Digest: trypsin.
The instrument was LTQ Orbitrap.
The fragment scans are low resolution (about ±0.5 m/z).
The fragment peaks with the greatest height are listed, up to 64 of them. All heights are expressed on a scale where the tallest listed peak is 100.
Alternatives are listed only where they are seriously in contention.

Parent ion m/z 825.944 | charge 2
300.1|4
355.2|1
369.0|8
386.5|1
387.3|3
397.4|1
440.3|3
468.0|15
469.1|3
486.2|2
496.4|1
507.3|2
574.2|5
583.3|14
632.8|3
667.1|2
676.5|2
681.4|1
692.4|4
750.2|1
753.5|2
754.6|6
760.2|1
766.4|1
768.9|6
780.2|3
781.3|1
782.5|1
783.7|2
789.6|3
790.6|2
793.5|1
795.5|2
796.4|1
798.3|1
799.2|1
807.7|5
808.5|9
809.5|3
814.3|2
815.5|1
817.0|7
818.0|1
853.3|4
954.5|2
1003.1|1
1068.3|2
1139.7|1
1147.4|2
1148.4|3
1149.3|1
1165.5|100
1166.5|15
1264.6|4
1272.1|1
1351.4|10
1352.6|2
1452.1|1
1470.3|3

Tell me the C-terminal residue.
R, arginine.

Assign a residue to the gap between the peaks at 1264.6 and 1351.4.
Observed difference: 86.8. Matching residue: serine (S). Residue mass: 87.0.

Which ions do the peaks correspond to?
507.3 is y_4, 853.3 is y_7 +SC(cam)V, 1068.3 is y_9 +NT, 1165.5 is y_10 +P, 1264.6 is y_11 +V, 632.8 is y_11++, 1351.4 is y_12 +S, 676.5 is y_12++, 300.1 is b_2 +IW, 387.3 is b_3 +S, 583.3 is b_5 +VP, 1147.4 is y_10-H2O, 1148.4 is y_10-NH3, 574.2 is y_10-H2O++, 369.0 is b_3-H2O, 468.0 is b_4-H2O, 780.2 is b_7-H2O, 817.0 is precursor-H2O++, 469.1 is b_4-H2O 13C, 1149.3 is y_10-NH3 13C, 1166.5 is y_10 13C, 1352.6 is y_12 13C

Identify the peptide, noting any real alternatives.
{"IWSVPNTSC(cam)VQVVR(+6)": "99%"}

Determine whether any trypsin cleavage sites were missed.
Missed cleavages: none.

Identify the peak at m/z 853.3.
m/z: 853.3 | Ion: y_7 | Description: the last 7 residues (SCVQVVR), charge 1+

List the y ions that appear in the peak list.
y4, y7, y9, y10, y11 and y12.

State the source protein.
Pre-mRNA-processing factor 19 (Prpf19, Q99KP6), residues 290 to 303.